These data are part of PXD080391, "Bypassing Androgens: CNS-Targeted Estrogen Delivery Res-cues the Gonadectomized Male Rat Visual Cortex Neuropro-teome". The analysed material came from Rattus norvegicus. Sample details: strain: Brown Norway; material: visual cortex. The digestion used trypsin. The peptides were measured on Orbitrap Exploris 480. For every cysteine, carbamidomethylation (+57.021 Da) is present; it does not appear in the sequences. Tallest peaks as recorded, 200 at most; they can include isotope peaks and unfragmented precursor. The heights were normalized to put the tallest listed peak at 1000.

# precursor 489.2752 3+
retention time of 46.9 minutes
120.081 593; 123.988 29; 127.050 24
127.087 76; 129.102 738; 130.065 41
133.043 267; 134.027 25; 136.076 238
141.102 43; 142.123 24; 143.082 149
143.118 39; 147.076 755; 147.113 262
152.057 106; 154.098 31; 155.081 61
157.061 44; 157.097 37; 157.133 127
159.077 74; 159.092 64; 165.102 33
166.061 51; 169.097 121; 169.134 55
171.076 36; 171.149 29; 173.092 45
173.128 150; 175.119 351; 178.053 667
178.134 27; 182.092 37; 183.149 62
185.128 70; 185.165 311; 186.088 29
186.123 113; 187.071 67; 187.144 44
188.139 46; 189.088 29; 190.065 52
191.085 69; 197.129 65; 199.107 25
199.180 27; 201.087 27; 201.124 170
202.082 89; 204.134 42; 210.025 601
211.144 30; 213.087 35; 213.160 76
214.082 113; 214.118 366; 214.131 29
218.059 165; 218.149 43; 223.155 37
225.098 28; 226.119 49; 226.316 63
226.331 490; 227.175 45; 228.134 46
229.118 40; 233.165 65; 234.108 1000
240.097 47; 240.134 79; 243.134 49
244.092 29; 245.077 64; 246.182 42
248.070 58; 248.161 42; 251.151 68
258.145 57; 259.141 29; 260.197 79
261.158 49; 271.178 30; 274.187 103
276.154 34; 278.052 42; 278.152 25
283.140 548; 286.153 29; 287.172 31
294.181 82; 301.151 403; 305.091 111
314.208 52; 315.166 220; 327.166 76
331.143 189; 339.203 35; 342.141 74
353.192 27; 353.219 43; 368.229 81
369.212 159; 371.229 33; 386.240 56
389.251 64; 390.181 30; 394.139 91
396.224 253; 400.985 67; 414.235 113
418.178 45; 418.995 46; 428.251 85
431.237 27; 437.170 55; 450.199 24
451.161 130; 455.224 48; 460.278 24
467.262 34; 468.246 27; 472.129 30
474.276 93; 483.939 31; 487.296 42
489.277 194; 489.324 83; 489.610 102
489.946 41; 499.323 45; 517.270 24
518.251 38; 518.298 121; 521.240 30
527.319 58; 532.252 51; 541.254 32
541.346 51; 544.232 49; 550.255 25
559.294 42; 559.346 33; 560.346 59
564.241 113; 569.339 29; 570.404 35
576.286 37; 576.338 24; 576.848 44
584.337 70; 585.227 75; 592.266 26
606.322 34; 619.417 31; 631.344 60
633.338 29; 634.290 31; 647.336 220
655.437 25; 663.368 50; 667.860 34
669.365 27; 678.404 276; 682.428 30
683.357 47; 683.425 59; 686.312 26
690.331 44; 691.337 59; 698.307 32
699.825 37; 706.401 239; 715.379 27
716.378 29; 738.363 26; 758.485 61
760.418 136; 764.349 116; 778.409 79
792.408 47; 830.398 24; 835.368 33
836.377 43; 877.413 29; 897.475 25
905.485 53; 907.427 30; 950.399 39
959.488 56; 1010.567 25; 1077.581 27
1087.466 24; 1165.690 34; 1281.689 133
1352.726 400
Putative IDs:
1) LADRIHLEELTR, probability 90%
Mods: none | Molecular formula: C63H108N20O20 | Theoretical neutral mass: 1464.8049 Da | Error: -0.8 ppm | Explained intensity: 16% | Bonds covered: 9 of 11 | Source protein: Xaa-Pro dipeptidase (Pepd, Q5I0D7) | Protein positions: 332-343 | Species: Rattus norvegicus | Neutral mass: 1464.804 Da
Fragment ions:
mz,ion
157.133,a2
175.119,y1
185.128,b2
186.123,y3-18(2+)
259.141,y2-17
315.166,y5-18(2+)
389.251,y3
489.277,prec(3+)
489.610,prec(3+) iso1
489.946,prec(3+) iso2
518.298,y4
541.346,a5
569.339,b5
647.336,y5
667.860,y11-18(2+)
678.404,a6
706.401,b6
760.418,y6
897.475,y7
1010.567,y8
1281.689,y10
1352.726,y11